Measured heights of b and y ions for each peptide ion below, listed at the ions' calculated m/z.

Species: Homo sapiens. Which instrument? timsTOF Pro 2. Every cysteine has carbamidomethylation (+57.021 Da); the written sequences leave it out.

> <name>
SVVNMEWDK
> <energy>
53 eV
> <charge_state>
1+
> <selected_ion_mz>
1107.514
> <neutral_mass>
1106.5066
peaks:
286.176,988 b3
448.219,667 y3
577.262,1000 y4
660.302,805 b6
708.302,535 y5
822.345,431 y6
846.381,454 b7
921.413,816 y7
961.408,712 b8

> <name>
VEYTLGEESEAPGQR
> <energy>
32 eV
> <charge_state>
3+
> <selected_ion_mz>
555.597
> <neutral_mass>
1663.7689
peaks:
360.199,316 y3
392.182,154 b3
457.252,1000 y4
493.229,137 b4
528.289,463 y5
530.239,186 y10++
606.313,173 b5
657.331,143 y6
663.335,234 b6
744.363,622 y7
792.377,108 b7
873.406,258 y8
1002.449,179 y9
1008.452,86 b9
1059.470,488 y10
1137.495,49 b10
1172.554,80 y11

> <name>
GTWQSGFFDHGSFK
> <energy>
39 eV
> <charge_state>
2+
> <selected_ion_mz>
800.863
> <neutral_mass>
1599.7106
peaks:
294.181,628 y2
345.156,634 b3
381.213,988 y3
438.235,708 y4
473.214,817 b4
560.246,835 b5
575.294,1000 y5
617.268,591 b6
690.321,817 y6
837.389,933 y7
984.457,817 y8
1026.432,701 b9
1041.479,201 y9
1128.511,598 y10
1163.490,542 b10
1256.569,372 y11
1307.544,256 b12

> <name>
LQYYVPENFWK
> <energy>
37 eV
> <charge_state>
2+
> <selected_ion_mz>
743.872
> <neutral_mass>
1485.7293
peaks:
333.192,379 y2
405.213,829 b3
480.261,328 y3
568.277,249 b4
594.303,367 y4
667.345,376 b5
723.346,317 y5
764.398,382 b6
820.399,1000 y6
919.467,169 y7
1082.531,305 y8
1245.594,340 y9

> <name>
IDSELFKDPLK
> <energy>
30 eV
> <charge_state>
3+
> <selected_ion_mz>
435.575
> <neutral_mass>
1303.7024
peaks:
260.197,126 y2
357.250,1000 y3
374.224,277 y6++
445.193,166 b4
472.277,219 y4
538.803,280 y9++
596.316,162 y10++
600.372,198 y5
747.440,338 y6
860.524,211 y7
948.467,160 b8
989.567,168 y8

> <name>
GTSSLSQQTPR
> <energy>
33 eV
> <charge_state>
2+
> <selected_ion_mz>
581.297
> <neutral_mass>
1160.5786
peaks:
446.225,752 b5
501.278,253 y4
629.337,847 y5
661.315,1000 b7
716.369,532 y6
829.453,368 y7
890.421,247 b9
916.485,842 y8
1003.517,469 y9

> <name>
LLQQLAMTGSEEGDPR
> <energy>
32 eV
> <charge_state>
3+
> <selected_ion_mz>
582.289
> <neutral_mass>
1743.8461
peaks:
272.172,1000 y2
355.234,550 b3
387.199,397 y3
444.220,76 y4
474.207,478 y9++
483.293,350 b4
573.263,407 y5
596.377,264 b5
667.414,245 b6
702.305,331 y6
789.337,229 y7
798.454,186 b7
816.388,262 y15++
846.359,327 y8
899.502,409 b8
947.406,143 y9
1078.447,84 y10
1149.484,182 y11

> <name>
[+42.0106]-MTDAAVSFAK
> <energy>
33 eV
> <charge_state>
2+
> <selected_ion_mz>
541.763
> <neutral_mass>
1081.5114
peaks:
365.218,279 y3
390.133,411 b3
452.250,636 y4
461.170,750 b4
532.207,421 b5
551.319,1000 y5
622.356,943 y6
693.393,904 y7
808.420,811 y8
909.468,264 y9

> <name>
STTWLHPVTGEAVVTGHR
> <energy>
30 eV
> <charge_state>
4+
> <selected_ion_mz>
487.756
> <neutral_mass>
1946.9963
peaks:
290.135,670 b3
312.178,257 y2
369.199,456 y3
412.208,376 b7++
463.246,456 y9++
470.247,813 y4
563.304,266 y11++
569.315,1000 y5
611.831,300 y12++
668.384,514 y6
680.360,293 y13++
726.357,321 b6
739.421,370 y7
823.410,245 b7
868.464,223 y8
922.478,501 b8
925.485,385 y9
1222.654,349 y12
1280.627,101 b12

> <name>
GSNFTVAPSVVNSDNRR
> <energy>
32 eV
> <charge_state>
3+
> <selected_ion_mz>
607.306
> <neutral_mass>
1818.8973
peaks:
331.220,217 y2
381.186,211 y6++
406.172,266 b4
445.263,232 y3
480.254,110 y8++
507.220,175 b5
523.771,274 y9++
560.290,194 y4
572.297,496 y10++
607.815,625 y11++
647.322,190 y5
657.350,1000 y12++
707.873,384 y13++
781.408,325 y14++
838.429,190 y15++
959.502,120 y8